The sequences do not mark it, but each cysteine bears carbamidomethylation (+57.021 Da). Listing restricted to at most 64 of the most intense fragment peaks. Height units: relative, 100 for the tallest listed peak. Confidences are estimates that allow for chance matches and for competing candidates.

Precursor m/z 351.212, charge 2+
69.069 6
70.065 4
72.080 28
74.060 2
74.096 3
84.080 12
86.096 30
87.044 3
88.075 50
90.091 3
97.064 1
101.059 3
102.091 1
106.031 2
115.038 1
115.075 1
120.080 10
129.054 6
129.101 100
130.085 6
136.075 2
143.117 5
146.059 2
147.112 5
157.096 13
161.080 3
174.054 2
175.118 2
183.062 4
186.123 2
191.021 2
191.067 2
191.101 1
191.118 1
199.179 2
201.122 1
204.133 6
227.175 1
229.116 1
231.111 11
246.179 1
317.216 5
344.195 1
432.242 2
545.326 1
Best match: GVLDIGK (90%)
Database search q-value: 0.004
Assignments:
| m/z | ion |
|---|---|
| 147.112 | y1 |
| 204.133 | y2 |
| 317.216 | y3 |
| 432.242 | y4 |
| 545.326 | y5 |
| 157.096 | b2 |
| 130.085 | y1-NH3 |
| 186.123 | y2-H2O |
| 129.101 | a2 |
| 201.122 | internal-LD-CO |
| 229.116 | internal-LD |
| 72.080 | imm. V |
| 84.080 | imm. K-NH3 |
| 86.096 | imm. L/I |

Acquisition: Digest: trypsin. Tandem mass spectra were obtained by HCD.